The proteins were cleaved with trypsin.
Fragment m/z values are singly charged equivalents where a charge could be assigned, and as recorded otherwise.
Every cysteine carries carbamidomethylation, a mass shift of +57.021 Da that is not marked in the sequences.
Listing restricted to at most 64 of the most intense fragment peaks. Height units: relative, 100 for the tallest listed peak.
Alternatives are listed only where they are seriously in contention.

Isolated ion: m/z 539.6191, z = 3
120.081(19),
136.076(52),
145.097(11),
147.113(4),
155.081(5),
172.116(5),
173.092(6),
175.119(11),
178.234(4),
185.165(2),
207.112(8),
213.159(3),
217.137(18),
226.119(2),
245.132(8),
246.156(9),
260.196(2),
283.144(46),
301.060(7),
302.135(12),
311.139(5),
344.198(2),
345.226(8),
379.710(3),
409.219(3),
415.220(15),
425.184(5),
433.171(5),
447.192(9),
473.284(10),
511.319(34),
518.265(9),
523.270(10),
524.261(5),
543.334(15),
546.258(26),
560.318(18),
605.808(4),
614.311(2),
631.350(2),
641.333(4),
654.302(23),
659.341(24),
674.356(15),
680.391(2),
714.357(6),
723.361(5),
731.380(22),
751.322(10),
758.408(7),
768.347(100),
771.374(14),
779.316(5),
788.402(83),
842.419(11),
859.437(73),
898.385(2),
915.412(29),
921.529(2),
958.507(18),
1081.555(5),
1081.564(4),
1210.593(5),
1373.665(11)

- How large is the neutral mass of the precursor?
  1615.835 Da, the result of (m/z minus 1.00728) times 3.

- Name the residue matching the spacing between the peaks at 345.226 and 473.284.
  The step is 128.058; glutamine (Q) has residue mass 128.059 and matches it.

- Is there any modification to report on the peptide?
  No modification to report.

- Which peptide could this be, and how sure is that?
  - MLSDVLVAGGNSQVAR, 99%

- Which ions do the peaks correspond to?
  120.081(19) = none,
136.076(52) = none,
145.097(11) = none,
147.113(4) = none,
155.081(5) = none,
172.116(5) = none,
173.092(6) = none,
175.119(11) = y1,
178.234(4) = none,
185.165(2) = int. VL-CO,
207.112(8) = none,
213.159(3) = int. VL,
217.137(18) = a2,
226.119(2) = none,
245.132(8) = b2,
246.156(9) = y2,
260.196(2) = none,
283.144(46) = none,
301.060(7) = none,
302.135(12) = int. SDV,
311.139(5) = none,
344.198(2) = none,
345.226(8) = y3,
379.710(3) = none,
409.219(3) = none,
415.220(15) = int. LSDV,
425.184(5) = none,
433.171(5) = none,
447.192(9) = b4,
473.284(10) = y4,
511.319(34) = none,
518.265(9) = a5,
523.270(10) = none,
524.261(5) = none,
543.334(15) = none,
546.258(26) = b5,
560.318(18) = y5,
605.808(4) = none,
614.311(2) = none,
631.350(2) = a6,
641.333(4) = b6-H2O,
654.302(23) = none,
659.341(24) = b6,
674.356(15) = y6,
680.391(2) = none,
714.357(6) = y7-NH3,
723.361(5) = none,
731.380(22) = y7,
751.322(10) = none,
758.408(7) = b7,
768.347(100) = none,
771.374(14) = y8-NH3,
779.316(5) = none,
788.402(83) = y8,
842.419(11) = y9-NH3,
859.437(73) = y9,
898.385(2) = none,
915.412(29) = none,
921.529(2) = none,
958.507(18) = y10,
1081.555(5) = none,
1081.564(4) = none,
1210.593(5) = none,
1373.665(11) = none

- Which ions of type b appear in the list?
  b2, b4, b5, b6 and b7.

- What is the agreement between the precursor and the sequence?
  Theoretical m/z = 539.6190, thus error = +0.2 ppm.

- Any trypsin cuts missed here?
  No missed sites.

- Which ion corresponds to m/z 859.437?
  What appears at m/z 859.437 is y9, namely the last 9 residues (AGGNSQVAR), charge 1+.